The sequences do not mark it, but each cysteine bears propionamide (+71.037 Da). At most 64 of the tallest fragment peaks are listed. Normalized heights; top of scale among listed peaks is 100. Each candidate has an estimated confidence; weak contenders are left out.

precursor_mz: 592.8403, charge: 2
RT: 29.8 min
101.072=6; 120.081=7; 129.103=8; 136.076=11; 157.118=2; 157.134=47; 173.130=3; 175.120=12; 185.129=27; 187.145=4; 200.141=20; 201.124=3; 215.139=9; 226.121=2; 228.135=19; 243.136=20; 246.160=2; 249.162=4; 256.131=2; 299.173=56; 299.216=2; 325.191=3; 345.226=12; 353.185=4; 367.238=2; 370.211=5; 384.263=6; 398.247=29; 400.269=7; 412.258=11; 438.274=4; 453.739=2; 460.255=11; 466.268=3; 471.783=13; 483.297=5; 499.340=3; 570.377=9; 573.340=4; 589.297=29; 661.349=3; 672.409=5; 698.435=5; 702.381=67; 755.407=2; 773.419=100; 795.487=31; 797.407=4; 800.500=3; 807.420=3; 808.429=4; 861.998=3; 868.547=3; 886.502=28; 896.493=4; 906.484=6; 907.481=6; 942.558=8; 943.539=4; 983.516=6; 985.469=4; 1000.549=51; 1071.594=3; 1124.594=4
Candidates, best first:
- AINLAIEDVAR, almost certain
Monoisotopic mass: 1183.6561 Da | Cleavages seen: 9 of 10 | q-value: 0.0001 | Measured neutral mass: 1183.666 Da | Stretches of unproven order: A1-I2
Peak labels:
101.072=6 (?); 120.081=7 (?); 129.103=8 (?); 136.076=11 (?); 157.118=2 (?); 157.134=47 (a2+); 173.130=3 (?); 175.120=12 (y1+); 185.129=27 (b2+); 187.145=4 (?); 200.141=20 (int IN-CO); 201.124=3 (?); 215.139=9 (int IE-CO); 226.121=2 (?); 228.135=19 (int IN); 243.136=20 (int IE); 246.160=2 (y2+); 249.162=4 (?); 256.131=2 (?); 299.173=56 (b3+); 299.216=2 (?); 325.191=3 (?); 345.226=12 (y3+); 353.185=4 (?); 367.238=2 (?); 370.211=5 (?); 384.263=6 (a4+); 398.247=29 (?); 400.269=7 (?); 412.258=11 (b4+); 438.274=4 (?); 453.739=2 (?); 460.255=11 (y4+); 466.268=3 (b5-NH3+); 471.783=13 (?); 483.297=5 (b5+); 499.340=3 (?); 570.377=9 (?); 573.340=4 (?); 589.297=29 (y5+); 661.349=3 (?); 672.409=5 (?); 698.435=5 (?); 702.381=67 (y6+); 755.407=2 (y7-H2O+); 773.419=100 (y7+); 795.487=31 (?); 797.407=4 (?); 800.500=3 (?); 807.420=3 (?); 808.429=4 (?); 861.998=3 (?); 868.547=3 (?); 886.502=28 (y8+); 896.493=4 (?); 906.484=6 (?); 907.481=6 (?); 942.558=8 (?); 943.539=4 (?); 983.516=6 (y9-NH3+); 985.469=4 (?); 1000.549=51 (y9+); 1071.594=3 (?); 1124.594=4 (?)

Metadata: This one is from Desulfofundulus sp. TPOSR. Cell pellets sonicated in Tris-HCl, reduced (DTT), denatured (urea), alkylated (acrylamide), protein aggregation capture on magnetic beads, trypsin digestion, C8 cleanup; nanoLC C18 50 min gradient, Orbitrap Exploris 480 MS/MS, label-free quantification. Experimental condition: strain: TPOSR (DSM 110707); genome: GCF_011393055.1; material: cells; treatment: lactate (20 mM) as electron donor; time: mid-exponential phase. Enzyme: trypsin. Recorded with HCD fragmentation (instrument: Orbitrap Exploris 480).